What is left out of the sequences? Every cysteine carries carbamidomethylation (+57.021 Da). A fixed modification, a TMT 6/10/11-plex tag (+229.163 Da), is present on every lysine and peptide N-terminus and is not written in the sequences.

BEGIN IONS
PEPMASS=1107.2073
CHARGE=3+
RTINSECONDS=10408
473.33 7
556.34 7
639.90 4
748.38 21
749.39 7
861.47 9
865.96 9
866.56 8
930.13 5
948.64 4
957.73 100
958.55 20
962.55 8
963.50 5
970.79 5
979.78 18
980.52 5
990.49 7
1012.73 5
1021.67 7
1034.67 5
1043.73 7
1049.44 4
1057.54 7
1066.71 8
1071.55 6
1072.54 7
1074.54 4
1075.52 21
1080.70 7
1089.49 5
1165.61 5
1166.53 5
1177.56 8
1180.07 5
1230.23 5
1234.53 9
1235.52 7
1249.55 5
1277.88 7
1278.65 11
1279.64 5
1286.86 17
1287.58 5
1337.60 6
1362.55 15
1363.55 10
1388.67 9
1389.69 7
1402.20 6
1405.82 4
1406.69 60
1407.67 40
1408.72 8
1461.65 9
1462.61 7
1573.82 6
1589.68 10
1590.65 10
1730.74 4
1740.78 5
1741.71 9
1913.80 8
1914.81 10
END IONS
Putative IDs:
1. NLVSW[Trp->Kynurenin]ESQTQPQVQVQDEEITEDDLR (confidence 80%)
Peak annotations: 556.34 = b3, 748.38 = y6, 749.39 = y6 13C, 861.47 = y7, 865.96 = b13²⁺, 930.13 = b14²⁺, 957.73 = y16²⁺, 962.55 = b6, 963.50 = b6 13C, 979.78 = b15²⁺, 990.49 = y8, 1034.67 = b16-H2O²⁺, 1043.73 = b16²⁺, 1049.44 = b7, 1165.61 = b18²⁺, 1177.56 = b8, 1230.23 = b19²⁺, 1234.53 = y10, 1235.52 = y10 13C, 1278.65 = b9, 1279.64 = b9 13C, 1286.86 = b20²⁺, 1362.55 = y11, 1363.55 = y11 13C, 1388.67 = b10-H2O, 1406.69 = b10, 1407.67 = b10 13C, 1461.65 = y12, 1462.61 = y12 13C, 1589.68 = y13, 1590.65 = y13 13C, 1730.74 = b13, 1913.80 = y16, 1914.81 = y16 13C

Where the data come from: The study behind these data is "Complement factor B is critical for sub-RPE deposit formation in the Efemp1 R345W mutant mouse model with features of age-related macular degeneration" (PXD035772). This one is from Mus musculus. The digest was prepared with trypsin. Instrument: Orbitrap Fusion Lumos, CID. Fragment tolerance: 0.5 m/z.